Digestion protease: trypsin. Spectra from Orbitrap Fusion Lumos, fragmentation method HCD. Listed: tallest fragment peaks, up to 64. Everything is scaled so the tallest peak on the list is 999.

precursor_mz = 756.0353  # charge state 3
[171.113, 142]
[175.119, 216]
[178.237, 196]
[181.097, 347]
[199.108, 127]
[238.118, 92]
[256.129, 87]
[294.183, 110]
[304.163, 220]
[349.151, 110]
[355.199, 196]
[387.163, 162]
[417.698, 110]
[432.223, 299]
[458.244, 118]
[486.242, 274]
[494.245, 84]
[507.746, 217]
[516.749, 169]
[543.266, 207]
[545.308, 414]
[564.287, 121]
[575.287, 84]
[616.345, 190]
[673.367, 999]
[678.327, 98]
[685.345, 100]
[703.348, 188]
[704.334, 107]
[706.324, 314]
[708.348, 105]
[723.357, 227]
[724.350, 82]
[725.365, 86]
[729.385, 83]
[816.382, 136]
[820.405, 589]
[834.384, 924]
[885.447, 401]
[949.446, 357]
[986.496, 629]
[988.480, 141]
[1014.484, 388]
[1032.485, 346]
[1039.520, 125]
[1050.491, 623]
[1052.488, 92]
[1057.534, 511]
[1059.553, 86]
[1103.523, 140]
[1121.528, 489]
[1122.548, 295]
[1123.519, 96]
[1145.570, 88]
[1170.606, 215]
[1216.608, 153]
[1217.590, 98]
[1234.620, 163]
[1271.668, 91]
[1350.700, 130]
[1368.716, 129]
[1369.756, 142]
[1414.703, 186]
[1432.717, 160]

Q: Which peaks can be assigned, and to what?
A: 175.119 = y(1) +R | 304.163 = y(2) +E | 432.223 = y(3) +Q | 545.308 = y(4) +L | 616.345 = y(5) +A | 673.367 = y(6) +G | 820.405 = y(7) +M[+15.9949] | 949.446 = y(8) +E | 1050.491 = y(9) +T | 1121.528 = y(10) +A | 1234.620 = y(11) +L | 1432.717 = y(13) +PT | 486.242 = b(5) | 543.266 = b(6) +G | 706.324 = b(7) +Y | 834.384 = b(8) +Q | 1032.485 = b(10) +PT | 1145.570 = b(11) +L | 1216.608 = b(12) +A | 885.447 = y(8)-CH4SO | 986.496 = y(9)-CH4SO | 516.749 = y(9)-H2O²⁺ | 1057.534 = y(10)-CH4SO | 1103.523 = y(10)-H2O | 1217.590 = y(11)-NH3 | 1271.668 = y(12)-CH4SO | 1368.716 = y(13)-CH4SO | 1414.703 = y(13)-H2O | 708.348 = y(13)-NH3²⁺ | 816.382 = b(8)-H2O | 1014.484 = b(10)-H2O | 458.244 = a(5) | 678.327 = a(7) | 171.113 = internal AV | 181.097 = internal PT-H2O | 199.108 = internal PT | 238.118 = internal PSA-H2O | 256.129 = internal PSA | 349.151 = internal GYQ | 355.199 = internal PSAV | 575.287 = internal PSAVGY

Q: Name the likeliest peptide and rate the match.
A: MPSAVGYQPTLATEM[+15.9949]GALQER
Certainty: very high

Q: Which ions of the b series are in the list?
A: b5, b6, b7, b8, b10, b11 and b12.

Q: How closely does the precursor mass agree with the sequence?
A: The error is +3.1 ppm relative to the theoretical m/z of 756.0329.